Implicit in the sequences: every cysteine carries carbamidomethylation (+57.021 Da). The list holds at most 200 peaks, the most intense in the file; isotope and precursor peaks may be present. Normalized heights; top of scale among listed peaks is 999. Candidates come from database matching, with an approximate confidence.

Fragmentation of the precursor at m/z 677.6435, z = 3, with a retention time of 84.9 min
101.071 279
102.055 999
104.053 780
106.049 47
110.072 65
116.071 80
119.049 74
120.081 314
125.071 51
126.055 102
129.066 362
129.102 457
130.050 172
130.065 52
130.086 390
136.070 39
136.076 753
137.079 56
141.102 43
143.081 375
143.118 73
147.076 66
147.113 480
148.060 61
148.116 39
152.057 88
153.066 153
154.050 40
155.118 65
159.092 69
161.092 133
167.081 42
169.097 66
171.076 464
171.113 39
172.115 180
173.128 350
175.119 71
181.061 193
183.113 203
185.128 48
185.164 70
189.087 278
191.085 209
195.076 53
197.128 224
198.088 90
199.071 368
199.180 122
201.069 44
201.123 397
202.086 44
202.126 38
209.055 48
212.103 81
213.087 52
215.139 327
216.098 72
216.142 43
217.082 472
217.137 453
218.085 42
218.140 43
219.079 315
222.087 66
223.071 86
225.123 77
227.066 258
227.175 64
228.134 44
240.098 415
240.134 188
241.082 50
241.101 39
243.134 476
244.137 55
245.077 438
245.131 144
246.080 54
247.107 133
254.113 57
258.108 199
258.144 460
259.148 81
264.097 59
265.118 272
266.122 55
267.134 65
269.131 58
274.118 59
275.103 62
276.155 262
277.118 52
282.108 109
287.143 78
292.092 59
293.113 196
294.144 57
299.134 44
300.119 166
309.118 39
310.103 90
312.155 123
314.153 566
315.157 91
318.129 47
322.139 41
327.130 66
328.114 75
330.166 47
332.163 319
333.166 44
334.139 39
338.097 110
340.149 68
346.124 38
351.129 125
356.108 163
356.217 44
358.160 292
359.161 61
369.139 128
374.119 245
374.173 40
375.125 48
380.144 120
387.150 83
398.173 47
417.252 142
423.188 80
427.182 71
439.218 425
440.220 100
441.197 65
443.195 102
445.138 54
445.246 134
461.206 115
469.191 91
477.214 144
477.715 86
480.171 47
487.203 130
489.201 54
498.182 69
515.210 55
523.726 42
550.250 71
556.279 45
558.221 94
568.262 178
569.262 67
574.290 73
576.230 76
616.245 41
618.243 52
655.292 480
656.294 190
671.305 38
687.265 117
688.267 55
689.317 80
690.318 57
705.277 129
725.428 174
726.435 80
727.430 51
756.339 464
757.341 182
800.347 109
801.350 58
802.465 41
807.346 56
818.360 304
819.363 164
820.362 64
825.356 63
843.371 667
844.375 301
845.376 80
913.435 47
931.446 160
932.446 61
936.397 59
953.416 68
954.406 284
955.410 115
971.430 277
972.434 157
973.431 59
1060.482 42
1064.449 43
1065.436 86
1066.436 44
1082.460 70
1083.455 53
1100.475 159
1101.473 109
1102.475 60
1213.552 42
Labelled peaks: 147.113 -> y1, 276.155 -> y2, 439.218 -> y3, 568.262 -> y4, 655.292 -> y5, 756.339 -> y6, 843.371 -> y7, 971.430 -> y8, 1100.475 -> y9, 1213.552 -> y10, 201.123 -> b2, 332.163 -> b3, 445.246 -> b4, 574.290 -> b5, 689.317 -> b6, 818.360 -> b7, 931.446 -> b8, 1060.482 -> b9, 129.102 -> y1-18, 130.086 -> y1-17, 258.144 -> y2-18, 550.250 -> y4-18, 825.356 -> y7-18, 953.416 -> y8-18, 954.406 -> y8-17, 477.214 -> y8-18^2+, 1082.460 -> y9-18, 183.113 -> b2-18, 314.153 -> b3-18, 556.279 -> b5-18, 671.305 -> b6-18, 800.347 -> b7-18, 913.435 -> b8-18, 173.128 -> a2, 417.252 -> a4, 300.119 -> TSE-18 internal, 318.129 -> TSE internal, 340.149 -> IED-18 internal, 356.108 -> EDE-18 internal, 358.160 -> IED internal, 374.119 -> EDE internal, 374.173 -> MIE internal, 380.144 -> SEY internal, 461.206 -> SMIE internal, 487.203 -> IEDE internal, 489.201 -> MIED internal, 101.071 -> imm. Q, 102.055 -> imm. E, 104.053 -> imm. M, 136.076 -> imm. Y, 137.079 -> imm. Y isotope, 148.116 -> y1 isotope, 202.126 -> b2 isotope, 259.148 -> y2-18 isotope, 315.157 -> b3-18 isotope, 333.166 -> b3 isotope, 359.161 -> IED internal isotope, 375.125 -> EDE internal isotope, 440.220 -> y3 isotope, 477.715 -> y8-18^2+ isotope, 569.262 -> y4 isotope, 656.294 -> y5 isotope, 690.318 -> b6 isotope, 757.341 -> y6 isotope, 801.350 -> b7-18 isotope, 819.363 -> b7 isotope, 820.362 -> b7 2nd isotope, 844.375 -> y7 isotope, 845.376 -> y7 2nd isotope, 932.446 -> b8 isotope, 955.410 -> y8-17 isotope, 972.434 -> y8 isotope, 973.431 -> y8 2nd isotope, 1083.455 -> y9-18 isotope, 1101.473 -> y9 isotope, 1102.475 -> y9 2nd isotope
Proposed sequence: ISMIEDELEQSTSEYEK
Match confidence: very high
PTMs: none | Molecular formula: C85H135N19O36S | Share of listed intensity explained: 52% | Cleavages seen: 15 of 16 | Precursor neutral mass: 2029.909 Da

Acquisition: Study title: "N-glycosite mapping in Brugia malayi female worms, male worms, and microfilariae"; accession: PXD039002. Organism: Brugia malayi. Recorded for this sample: material: microfilariae; time: microfilariae; treatment: PNGase F deglycosylation in 18O water; extract: total tryptic peptides (no enrichment). Digestion protease: trypsin. Acquired on Q Exactive with HCD.